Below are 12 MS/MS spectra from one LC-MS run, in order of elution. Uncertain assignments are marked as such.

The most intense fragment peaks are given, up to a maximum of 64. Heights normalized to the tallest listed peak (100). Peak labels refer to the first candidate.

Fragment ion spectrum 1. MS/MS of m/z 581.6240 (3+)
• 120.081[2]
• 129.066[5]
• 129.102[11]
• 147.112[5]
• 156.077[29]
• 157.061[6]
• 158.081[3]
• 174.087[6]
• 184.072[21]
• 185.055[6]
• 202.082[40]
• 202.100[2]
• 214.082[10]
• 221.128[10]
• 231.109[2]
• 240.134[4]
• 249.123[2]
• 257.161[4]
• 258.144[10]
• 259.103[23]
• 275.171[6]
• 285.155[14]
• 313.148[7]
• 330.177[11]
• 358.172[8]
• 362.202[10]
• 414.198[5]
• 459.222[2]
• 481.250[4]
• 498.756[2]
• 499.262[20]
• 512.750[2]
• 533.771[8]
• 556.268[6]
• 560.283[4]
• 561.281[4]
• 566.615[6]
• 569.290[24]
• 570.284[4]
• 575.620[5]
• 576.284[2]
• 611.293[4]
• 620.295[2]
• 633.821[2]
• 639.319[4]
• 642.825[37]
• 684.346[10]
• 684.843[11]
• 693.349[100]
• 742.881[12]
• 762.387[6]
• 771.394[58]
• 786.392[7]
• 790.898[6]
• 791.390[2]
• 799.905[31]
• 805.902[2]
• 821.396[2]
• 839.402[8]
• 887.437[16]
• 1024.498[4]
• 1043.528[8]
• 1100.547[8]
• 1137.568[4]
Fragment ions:
| m/z | ion |
|---|---|
| 147.11 | y1 |
| 275.17 | y2 |
| 362.20 | y3 |
| 499.26 | y4 |
| 839.40 | y7 |
| 533.77 | y9++ |
| 1137.57 | y10 |
| 569.29 | y10++ |
| 642.83 | y11++ |
| 693.35 | y12++ |
| 742.88 | y13++ |
| 771.39 | y14++ |
| 799.91 | y15++ |
| 202.08 | b2 |
| 259.10 | b3 |
| 358.17 | b4 |
| 459.22 | b5 |
| 129.10 | y1-H2O |
| 257.16 | y2-H2O |
| 258.14 | y2-NH3 |
| 481.25 | y4-H2O |
| 821.40 | y7-H2O |
| 560.28 | y10-H2O++ |
| 633.82 | y11-H2O++ |
| 684.35 | y12-H2O++ |
| 762.39 | y14-H2O++ |
| 790.90 | y15-H2O++ |
| 791.39 | y15-NH3++ |
| 184.07 | b2-H2O |
| 887.44 | b9-NH3 |
| 174.09 | a2 |
| 231.11 | a3 |
| 330.18 | a4 |
| 575.62 | precursor-H2O+++ |
| 221.13 | internal-TF-CO |
| 249.12 | internal-TF |
| 120.08 | Imm-F |
| 684.84 | y12-H2O++ isotope |
Best match: [Carbamidomethyl]-SGGVTFAARPQDHSQK
Confidence: probable, 85%
Matched intensity: 78%
Bond coverage: 12 of 15
Order taken from the database: A8-R9, P10-D12

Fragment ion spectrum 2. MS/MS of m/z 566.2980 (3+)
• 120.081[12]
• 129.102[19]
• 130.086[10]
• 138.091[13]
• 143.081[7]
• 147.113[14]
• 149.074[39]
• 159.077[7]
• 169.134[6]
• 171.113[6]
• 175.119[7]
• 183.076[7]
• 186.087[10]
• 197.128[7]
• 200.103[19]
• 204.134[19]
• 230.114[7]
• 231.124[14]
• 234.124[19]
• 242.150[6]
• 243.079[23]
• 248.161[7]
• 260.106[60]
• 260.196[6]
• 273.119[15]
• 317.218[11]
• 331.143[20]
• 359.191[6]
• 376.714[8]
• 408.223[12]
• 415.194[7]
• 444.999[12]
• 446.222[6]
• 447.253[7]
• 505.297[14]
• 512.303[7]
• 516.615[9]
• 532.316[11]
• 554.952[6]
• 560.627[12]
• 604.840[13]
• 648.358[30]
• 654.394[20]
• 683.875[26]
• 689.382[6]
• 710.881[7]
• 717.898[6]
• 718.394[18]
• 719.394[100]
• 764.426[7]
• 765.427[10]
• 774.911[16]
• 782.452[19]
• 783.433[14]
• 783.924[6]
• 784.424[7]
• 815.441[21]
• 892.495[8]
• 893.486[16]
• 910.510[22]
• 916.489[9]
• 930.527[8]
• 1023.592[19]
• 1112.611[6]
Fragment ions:
| m/z | ion |
|---|---|
| 147.11 | y1 |
| 260.20 | y2 |
| 654.39 | y5 |
| 782.45 | y6 |
| 910.51 | y7 |
| 1023.59 | y8 |
| 512.30 | y8++ |
| 604.84 | y10++ |
| 648.36 | y11++ |
| 683.88 | y12++ |
| 719.39 | y13++ |
| 260.11 | b2 |
| 331.14 | b3 |
| 129.10 | y1-H2O |
| 130.09 | y1-NH3 |
| 765.43 | y6-NH3 |
| 892.50 | y7-H2O |
| 893.49 | y7-NH3 |
| 710.88 | y13-NH3++ |
| 774.91 | y14-NH3++ |
| 243.08 | b2-NH3 |
| 560.63 | precursor-NH3+++ |
| 143.08 | internal-AA |
| 159.08 | internal-AS |
| 186.09 | internal-GQ |
| 200.10 | internal-QA |
| 230.11 | internal-AAS |
| 242.15 | internal-QL |
| 273.12 | internal-SGQ |
Best match: MQAASGQLQQSH[Carbamidomethyl]LLK
Confidence: likely, 70%

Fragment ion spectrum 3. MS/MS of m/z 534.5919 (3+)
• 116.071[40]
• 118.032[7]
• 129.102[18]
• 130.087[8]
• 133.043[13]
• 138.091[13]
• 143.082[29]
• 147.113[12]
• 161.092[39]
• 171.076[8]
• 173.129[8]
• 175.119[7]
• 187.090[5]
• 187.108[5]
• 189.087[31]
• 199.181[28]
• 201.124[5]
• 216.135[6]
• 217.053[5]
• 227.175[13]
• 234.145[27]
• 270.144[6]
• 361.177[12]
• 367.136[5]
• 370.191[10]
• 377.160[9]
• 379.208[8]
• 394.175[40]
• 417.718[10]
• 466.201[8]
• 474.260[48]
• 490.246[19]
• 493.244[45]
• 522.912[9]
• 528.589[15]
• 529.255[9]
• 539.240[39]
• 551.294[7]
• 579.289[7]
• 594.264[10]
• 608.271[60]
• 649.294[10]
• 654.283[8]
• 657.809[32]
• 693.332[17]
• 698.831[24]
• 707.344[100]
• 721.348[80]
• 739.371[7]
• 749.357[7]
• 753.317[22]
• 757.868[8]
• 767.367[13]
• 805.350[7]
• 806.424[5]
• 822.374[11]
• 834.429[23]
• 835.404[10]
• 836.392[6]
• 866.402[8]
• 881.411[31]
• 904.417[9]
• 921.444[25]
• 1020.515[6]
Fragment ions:
| m/z | ion |
|---|---|
| 147.11 | y1 |
| 234.15 | y2 |
| 394.18 | y3 |
| 493.24 | y4 |
| 608.27 | y5 |
| 361.18 | y6++ |
| 835.40 | y7 |
| 657.81 | y11++ |
| 707.34 | y12++ |
| 757.87 | y13++ |
| 189.09 | b2 |
| 654.28 | b6 |
| 767.37 | b7 |
| 881.41 | b8 |
| 129.10 | y1-H2O |
| 130.09 | y1-NH3 |
| 216.14 | y2-H2O |
| 649.29 | y11-NH3++ |
| 698.83 | y12-NH3++ |
| 171.08 | b2-H2O |
| 270.14 | b3-H2O |
| 749.36 | b7-H2O |
| 161.09 | a2 |
| 739.37 | a7 |
| 528.59 | precursor-H2O+++ |
| 173.13 | internal-TV-CO |
| 201.12 | internal-TV |
| 367.14 | internal-GH[Carbamidomethyl]D |
| 466.20 | internal-VGH[Carbamidomethyl]D |
| 133.04 | Imm-C(cam) |
Best match: STVGH[Carbamidomethyl]DLNLDVC[Carbamidomethyl]SK
Confidence: possible, 60%
Lower-ranked matches: STVGHD[Carbamidomethyl]LNLDVC[Carbamidomethyl]SK, unlikely, 15%
The peaks do not settle the modification site.

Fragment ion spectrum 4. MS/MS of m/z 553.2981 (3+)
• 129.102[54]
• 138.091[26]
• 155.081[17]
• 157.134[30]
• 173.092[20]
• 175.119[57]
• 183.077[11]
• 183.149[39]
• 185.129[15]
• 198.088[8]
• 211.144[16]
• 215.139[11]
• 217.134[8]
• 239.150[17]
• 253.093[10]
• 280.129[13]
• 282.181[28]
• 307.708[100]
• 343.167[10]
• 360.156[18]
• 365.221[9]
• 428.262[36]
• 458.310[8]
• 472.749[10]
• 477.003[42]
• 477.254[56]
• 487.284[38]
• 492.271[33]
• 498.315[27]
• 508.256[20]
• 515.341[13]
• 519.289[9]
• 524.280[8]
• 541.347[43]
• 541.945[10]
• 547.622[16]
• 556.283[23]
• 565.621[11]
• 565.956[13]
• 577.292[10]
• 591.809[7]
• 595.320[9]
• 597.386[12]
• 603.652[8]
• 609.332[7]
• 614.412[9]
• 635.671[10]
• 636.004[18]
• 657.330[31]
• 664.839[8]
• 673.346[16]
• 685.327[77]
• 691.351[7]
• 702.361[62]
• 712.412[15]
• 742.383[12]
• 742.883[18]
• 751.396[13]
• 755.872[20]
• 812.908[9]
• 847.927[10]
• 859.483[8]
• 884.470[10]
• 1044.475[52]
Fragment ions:
| m/z | ion |
|---|---|
| 175.12 | y1 |
| 515.34 | y4 |
| 614.41 | y5 |
| 307.71 | y5++ |
| 365.22 | y6++ |
| 487.28 | y8++ |
| 673.35 | y11++ |
| 751.40 | y12++ |
| 556.28 | b4 |
| 685.33 | b5 |
| 343.17 | b5++ |
| 1044.48 | b8 |
| 742.38 | b12++ |
| 498.32 | y4-NH3 |
| 597.39 | y5-NH3 |
| 712.41 | y6-NH3 |
| 859.48 | y7-NH3 |
| 664.84 | y11-NH3++ |
| 742.88 | y12-NH3++ |
| 129.10 | a1 |
| 657.33 | a5 |
| 547.62 | precursor-NH3+++ |
| 157.13 | internal-AL-CO |
| 185.13 | internal-AL |
| 360.16 | internal-PFD |
Best match: [Carbamidomethyl]-VRENEPFDVALRR
Confidence: possible, 60%
Lower-ranked matches: VRE[Carbamidomethyl]NEPFDVALRR, unlikely, 10%
The peaks do not settle the modification site.

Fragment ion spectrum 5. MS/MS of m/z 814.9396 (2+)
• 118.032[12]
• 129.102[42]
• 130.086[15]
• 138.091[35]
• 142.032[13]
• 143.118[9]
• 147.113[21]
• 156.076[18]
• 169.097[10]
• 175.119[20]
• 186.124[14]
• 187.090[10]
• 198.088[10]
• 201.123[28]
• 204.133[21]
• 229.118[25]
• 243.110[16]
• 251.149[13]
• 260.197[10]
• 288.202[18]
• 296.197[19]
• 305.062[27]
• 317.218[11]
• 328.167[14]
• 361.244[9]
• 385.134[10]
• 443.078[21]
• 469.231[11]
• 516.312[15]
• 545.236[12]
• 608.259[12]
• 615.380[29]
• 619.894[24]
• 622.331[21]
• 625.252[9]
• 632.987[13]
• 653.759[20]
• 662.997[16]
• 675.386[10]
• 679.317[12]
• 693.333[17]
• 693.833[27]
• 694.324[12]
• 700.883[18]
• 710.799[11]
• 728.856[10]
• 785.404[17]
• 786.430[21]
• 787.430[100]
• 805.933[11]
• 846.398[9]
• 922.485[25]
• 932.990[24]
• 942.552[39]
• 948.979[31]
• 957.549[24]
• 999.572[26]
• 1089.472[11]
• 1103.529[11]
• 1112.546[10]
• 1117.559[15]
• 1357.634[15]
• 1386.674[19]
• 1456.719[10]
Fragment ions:
| m/z | ion |
|---|---|
| 147.11 | y1 |
| 260.20 | y2 |
| 361.24 | y3 |
| 942.55 | y8 |
| 700.88 | y12++ |
| 229.12 | b2 |
| 129.10 | y1-H2O |
| 130.09 | y1-NH3 |
| 201.12 | a2 |
| 805.93 | precursor-H2O++ |
Best match: VEGDTK[Carbamidomethyl]PELELTLK
Confidence: unlikely, 25%
Lower-ranked matches: VEGD[Carbamidomethyl]TKPELELTLK, unlikely, 10%
The peaks do not settle the modification site.

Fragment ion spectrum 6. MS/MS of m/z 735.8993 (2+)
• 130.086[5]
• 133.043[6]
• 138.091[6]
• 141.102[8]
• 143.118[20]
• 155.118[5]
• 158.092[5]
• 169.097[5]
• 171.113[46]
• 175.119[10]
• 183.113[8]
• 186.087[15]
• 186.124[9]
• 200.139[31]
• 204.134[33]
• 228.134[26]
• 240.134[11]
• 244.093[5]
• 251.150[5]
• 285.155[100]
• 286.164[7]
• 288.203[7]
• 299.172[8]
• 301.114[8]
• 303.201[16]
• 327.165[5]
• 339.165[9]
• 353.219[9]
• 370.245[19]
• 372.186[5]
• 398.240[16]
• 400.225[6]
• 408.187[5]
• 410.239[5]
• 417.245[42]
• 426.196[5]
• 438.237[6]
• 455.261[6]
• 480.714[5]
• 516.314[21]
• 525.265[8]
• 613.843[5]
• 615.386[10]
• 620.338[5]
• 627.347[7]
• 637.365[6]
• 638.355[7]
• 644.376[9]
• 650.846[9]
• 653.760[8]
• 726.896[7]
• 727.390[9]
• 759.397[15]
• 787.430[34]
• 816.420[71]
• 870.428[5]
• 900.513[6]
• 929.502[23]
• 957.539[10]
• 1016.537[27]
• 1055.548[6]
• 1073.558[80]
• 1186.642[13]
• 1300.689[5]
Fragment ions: nothing assigned
Best match: none found

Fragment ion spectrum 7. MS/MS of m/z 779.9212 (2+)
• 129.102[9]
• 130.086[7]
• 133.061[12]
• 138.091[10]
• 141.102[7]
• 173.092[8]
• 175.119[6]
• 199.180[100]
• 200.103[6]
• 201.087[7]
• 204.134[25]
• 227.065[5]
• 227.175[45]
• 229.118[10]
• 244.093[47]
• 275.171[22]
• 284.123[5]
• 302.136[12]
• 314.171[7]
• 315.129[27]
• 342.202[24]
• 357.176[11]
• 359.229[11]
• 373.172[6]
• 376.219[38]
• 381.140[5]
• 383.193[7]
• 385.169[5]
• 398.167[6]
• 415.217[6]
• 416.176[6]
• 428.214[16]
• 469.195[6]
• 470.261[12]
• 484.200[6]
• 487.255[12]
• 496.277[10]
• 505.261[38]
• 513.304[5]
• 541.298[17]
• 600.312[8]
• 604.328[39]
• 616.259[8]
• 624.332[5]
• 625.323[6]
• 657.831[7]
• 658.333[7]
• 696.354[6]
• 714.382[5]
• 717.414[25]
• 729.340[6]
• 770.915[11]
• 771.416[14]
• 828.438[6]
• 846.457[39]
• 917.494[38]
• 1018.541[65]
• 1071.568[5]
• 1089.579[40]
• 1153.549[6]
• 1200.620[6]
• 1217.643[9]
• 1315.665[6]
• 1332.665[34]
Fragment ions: nothing assigned
Best match: unknown

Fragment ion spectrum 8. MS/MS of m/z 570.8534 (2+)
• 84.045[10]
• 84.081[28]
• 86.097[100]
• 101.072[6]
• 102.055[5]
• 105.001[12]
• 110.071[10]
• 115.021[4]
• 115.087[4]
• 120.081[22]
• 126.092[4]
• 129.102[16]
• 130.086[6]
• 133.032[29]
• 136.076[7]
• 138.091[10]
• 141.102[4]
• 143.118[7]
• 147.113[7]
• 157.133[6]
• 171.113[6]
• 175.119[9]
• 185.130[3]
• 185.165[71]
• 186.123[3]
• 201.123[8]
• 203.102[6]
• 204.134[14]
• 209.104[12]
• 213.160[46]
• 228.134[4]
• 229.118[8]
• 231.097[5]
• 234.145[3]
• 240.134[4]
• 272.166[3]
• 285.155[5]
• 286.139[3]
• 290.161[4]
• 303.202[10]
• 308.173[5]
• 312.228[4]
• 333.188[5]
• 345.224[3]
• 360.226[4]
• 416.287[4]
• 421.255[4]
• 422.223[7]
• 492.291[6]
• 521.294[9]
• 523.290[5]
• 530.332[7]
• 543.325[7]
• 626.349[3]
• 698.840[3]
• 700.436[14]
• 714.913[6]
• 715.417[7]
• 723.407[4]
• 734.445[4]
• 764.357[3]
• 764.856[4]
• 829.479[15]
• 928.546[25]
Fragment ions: nothing assigned
Best match: not identified

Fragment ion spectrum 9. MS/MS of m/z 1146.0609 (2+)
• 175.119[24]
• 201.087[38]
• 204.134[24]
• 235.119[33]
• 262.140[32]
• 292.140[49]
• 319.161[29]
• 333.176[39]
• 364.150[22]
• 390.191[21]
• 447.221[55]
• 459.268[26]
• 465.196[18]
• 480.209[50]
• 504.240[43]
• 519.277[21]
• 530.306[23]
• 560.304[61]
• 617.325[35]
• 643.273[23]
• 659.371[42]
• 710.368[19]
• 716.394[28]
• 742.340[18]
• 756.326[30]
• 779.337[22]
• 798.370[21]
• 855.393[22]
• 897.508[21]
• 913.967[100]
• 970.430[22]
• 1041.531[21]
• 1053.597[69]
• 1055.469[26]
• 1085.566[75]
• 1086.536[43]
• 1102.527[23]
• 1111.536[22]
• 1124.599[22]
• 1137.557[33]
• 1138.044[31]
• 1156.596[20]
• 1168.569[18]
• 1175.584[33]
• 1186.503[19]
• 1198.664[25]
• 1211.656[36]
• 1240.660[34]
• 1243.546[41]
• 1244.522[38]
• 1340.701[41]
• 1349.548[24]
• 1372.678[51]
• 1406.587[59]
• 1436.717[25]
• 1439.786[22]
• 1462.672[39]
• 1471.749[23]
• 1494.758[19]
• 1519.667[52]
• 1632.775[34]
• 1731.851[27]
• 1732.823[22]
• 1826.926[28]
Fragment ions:
| m/z | ion |
|---|---|
| 262.14 | y2 |
| 333.18 | y3 |
| 447.22 | y4 |
| 560.30 | y5 |
| 659.37 | y6 |
| 1436.72 | y13 |
| 1826.93 | y16 |
| 913.97 | y16++ |
| 201.09 | b2 |
| 364.15 | b3 |
| 465.20 | b4 |
| 756.33 | b6 |
| 855.39 | b7 |
| 970.43 | b8 |
| 1406.59 | b12 |
| 1519.67 | b13 |
| 1632.78 | b14 |
| 1137.56 | precursor-NH3++ |
Best match: AEYTPH[Carbamidomethyl]VDTGDYIIVLNADK
Confidence: likely, 75%

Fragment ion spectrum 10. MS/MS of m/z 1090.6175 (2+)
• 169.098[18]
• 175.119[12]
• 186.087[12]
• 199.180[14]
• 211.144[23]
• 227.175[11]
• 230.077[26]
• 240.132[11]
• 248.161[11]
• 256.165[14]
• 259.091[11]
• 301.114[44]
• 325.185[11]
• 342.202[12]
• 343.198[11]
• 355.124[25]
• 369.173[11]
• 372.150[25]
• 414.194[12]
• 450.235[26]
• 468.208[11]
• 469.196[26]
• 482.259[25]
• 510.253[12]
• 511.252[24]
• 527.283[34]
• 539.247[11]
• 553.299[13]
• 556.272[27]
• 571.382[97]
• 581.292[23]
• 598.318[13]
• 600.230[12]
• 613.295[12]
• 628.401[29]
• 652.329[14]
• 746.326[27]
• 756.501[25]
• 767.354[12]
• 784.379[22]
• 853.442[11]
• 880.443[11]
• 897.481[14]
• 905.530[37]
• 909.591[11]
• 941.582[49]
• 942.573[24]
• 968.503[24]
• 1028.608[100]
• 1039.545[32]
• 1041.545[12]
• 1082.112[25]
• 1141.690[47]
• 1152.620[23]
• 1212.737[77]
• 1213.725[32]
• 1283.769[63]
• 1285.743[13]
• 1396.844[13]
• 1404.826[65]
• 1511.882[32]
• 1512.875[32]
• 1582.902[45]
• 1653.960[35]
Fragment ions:
| m/z | ion |
|---|---|
| 248.16 | y2 |
| 571.38 | y5 |
| 756.50 | y6 |
| 941.58 | y8 |
| 1028.61 | y9 |
| 1141.69 | y10 |
| 1212.74 | y11 |
| 1283.77 | y12 |
| 1396.84 | y13 |
| 1511.88 | y14 |
| 1582.90 | y15 |
| 1653.96 | y16 |
| 227.18 | b2 |
| 342.20 | b3 |
| 527.28 | b5 |
| 598.32 | b6 |
| 784.38 | b8 |
| 897.48 | b9 |
| 968.50 | b10 |
| 1039.55 | b11 |
| 1152.62 | b12 |
| 510.25 | b5-NH3 |
| 581.29 | b6-NH3 |
| 652.33 | b7-NH3 |
| 767.35 | b8-NH3 |
| 880.44 | b9-NH3 |
| 199.18 | a2 |
| 1082.11 | precursor-NH3++ |
| 186.09 | internal-NA |
| 211.14 | internal-PL |
| 230.08 | internal-DN |
| 256.17 | internal-LAA |
| 301.11 | internal-DNA |
| 343.20 | internal-AAIS |
| 372.15 | internal-DNAA |
| 1512.88 | y14 isotope |
Best match: LLDNAAADLAAISGQK[Carbamidomethyl]PLITK
Confidence: likely, 75%

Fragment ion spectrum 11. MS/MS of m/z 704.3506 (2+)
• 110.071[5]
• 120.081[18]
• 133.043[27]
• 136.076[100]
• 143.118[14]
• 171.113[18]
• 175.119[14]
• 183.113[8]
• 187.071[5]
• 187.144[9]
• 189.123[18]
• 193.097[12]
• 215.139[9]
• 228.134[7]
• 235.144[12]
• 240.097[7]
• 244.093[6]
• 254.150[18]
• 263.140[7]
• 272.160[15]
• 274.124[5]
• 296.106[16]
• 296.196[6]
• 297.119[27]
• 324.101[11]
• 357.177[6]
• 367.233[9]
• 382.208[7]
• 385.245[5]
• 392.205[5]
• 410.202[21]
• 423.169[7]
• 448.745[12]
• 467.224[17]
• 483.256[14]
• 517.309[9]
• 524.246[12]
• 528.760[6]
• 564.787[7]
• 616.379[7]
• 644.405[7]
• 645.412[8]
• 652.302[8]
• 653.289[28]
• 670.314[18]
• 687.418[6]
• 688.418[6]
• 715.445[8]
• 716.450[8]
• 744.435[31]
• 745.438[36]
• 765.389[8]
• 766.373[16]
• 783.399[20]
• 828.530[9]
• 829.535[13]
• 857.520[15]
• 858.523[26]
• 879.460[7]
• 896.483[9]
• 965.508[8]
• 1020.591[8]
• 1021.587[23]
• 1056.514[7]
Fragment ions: nothing assigned
Best match: unidentified

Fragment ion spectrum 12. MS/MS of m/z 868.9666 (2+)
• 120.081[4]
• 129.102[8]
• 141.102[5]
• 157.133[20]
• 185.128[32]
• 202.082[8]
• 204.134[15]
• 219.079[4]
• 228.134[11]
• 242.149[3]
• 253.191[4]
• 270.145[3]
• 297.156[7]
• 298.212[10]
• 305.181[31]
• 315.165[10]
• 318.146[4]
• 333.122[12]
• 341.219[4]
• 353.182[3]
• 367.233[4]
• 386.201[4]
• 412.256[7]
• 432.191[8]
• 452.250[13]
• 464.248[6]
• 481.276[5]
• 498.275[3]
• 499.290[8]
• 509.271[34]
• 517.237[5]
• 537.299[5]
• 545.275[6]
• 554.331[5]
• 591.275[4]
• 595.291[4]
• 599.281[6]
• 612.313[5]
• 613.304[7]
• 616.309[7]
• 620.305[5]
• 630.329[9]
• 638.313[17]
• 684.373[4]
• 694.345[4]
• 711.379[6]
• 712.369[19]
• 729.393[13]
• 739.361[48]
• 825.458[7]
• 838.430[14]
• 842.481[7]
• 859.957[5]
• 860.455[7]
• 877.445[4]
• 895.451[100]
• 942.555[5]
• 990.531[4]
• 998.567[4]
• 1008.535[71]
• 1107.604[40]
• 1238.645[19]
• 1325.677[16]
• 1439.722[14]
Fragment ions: nothing assigned
Best match: not identified

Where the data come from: Experimental condition: method: data-dependent acquisition. Proteins were digested with trypsin. Fragmentation was done with HCD.